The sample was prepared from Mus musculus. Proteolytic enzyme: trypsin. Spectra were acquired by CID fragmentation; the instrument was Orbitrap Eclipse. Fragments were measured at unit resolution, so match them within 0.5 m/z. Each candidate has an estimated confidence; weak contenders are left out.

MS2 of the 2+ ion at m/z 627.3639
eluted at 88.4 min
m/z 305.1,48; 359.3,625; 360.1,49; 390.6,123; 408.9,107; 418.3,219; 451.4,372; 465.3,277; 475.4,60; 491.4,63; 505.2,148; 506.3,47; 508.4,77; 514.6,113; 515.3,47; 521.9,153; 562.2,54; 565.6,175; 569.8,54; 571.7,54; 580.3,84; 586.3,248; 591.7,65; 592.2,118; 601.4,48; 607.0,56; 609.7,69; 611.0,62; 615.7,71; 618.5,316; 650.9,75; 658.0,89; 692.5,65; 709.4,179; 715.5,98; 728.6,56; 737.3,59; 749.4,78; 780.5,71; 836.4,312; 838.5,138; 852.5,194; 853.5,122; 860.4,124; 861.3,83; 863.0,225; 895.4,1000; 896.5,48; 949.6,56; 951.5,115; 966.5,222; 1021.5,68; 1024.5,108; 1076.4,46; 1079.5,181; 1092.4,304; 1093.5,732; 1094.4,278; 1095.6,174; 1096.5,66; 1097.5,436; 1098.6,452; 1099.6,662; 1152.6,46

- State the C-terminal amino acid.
  Arginine, written R.

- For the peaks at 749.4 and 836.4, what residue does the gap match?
  Observed 87.0, residue mass 87.0, matched to serine (S).

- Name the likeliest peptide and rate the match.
  (+304.21)-LSGFADALR, probability 0.99

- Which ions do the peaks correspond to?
  359.3 [y_3 +ALR] | 749.4 [y_7] | 836.4 [y_8 +S] | 418.3 [b_1 +(+304.21)-L] | 505.2 [b_2 +S] | 709.4 [b_4 +GF] | 780.5 [b_5 +A] | 895.4 [b_6 +D] | 966.5 [b_7 +A] | 1079.5 [b_8 +L] | 618.5 [precursor-H2O(2+)] | 360.1 [y_3 13C] | 506.3 [b_2 13C] | 896.5 [b_6 13C]

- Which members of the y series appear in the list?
  y3, y7 and y8.